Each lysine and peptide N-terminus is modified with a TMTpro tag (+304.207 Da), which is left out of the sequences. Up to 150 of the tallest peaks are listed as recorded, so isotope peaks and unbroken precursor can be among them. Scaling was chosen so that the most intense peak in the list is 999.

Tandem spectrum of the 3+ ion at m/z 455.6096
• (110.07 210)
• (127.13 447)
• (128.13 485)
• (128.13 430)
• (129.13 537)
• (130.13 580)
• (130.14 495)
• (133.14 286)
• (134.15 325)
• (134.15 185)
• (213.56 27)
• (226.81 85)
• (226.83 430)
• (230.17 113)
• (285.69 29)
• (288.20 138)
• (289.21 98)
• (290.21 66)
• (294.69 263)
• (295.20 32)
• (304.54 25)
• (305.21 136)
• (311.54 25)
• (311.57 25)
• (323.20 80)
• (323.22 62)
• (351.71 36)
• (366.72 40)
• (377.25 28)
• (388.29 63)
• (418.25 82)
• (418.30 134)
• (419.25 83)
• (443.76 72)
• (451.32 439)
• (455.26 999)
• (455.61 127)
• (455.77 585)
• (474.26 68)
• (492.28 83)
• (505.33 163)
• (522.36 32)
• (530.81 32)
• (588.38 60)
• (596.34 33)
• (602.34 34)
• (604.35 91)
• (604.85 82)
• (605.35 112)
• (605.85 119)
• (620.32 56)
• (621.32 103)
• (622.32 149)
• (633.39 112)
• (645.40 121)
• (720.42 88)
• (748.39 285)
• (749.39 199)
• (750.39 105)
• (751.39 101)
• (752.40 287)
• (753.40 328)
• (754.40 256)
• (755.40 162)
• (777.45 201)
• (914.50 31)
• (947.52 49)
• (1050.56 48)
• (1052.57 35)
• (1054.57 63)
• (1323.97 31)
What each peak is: 451.32 -> y1 +K, 588.38 -> y2 +H, 294.69 -> y2 2+, 645.40 -> y3 +G, 323.20 -> y3 2+, 366.72 -> y4 2+ +S, 947.52 -> y6 +SQ, 474.26 -> y6 2+, 418.30 -> b1 +L, 505.33 -> b2 +S, 633.39 -> b3 +Q, 720.42 -> b4 +S, 777.45 -> b5 +G, 914.50 -> b6 +H, 455.61 -> precursor 3+, 110.07 -> imm H, 305.21 -> whole tag, 127.13 -> tag reporter, 128.13 -> tag reporter, 128.13 -> tag reporter, 129.13 -> tag reporter, 130.13 -> tag reporter, 130.14 -> tag reporter, 133.14 -> tag reporter, 134.15 -> tag reporter, 134.15 -> tag reporter, 295.20 -> y2 2+ iso1
Proposed peptides:
  LSQSGHK, probability 0.99
Elemental formula: C47[13C]14H103N13[15N]4O17 | Calculated mass: 1363.8069 Da | Cleavages seen: 6 of 6 | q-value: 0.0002

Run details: Proteolytic enzyme: trypsin. Instrument for these spectra: Orbitrap Fusion Lumos.